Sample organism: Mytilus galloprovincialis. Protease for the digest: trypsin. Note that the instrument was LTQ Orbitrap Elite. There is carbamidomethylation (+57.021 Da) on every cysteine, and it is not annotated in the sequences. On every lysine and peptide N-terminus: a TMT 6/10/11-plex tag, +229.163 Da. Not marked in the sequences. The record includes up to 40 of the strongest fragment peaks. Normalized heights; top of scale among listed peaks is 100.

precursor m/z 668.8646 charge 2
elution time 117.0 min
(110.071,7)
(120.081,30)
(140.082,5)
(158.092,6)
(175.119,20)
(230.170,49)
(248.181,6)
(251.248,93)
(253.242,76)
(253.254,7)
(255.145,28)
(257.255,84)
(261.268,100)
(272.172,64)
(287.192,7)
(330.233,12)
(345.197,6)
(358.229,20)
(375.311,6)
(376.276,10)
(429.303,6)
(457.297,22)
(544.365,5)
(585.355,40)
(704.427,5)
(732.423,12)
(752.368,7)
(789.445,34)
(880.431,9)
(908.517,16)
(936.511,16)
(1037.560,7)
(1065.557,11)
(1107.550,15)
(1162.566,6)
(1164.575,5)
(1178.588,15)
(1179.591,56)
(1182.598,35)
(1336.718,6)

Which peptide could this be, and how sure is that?
GAVQFGFEPR
Assignment confidence: near certain
Could also be: none

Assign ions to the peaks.
mz,ion
175.119,y1
272.172,y2
752.368,y6
880.431,y7
287.192,b1
358.229,b2
457.297,b3
585.355,b4
732.423,b5
789.445,b6
936.511,b7
1065.557,b8
158.092,y1-NH3
255.145,y2-NH3
330.233,a2
429.303,a3
704.427,a5
908.517,a7
1037.560,a8
1336.718,prec
120.081,imm F
230.170,whole tag

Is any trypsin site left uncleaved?
Count: 0.

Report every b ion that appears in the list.
b1, b2, b3, b4, b5, b6, b7 and b8.

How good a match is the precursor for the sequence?
Compared with the calculated m/z (668.8642), the error amounts to +0.6 ppm.

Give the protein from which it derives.
Uncharacterized protein (MGAL_10B048713, A0A8B6BMQ0), residues 1021 to 1030 (other genes whose proteins hold it: 1).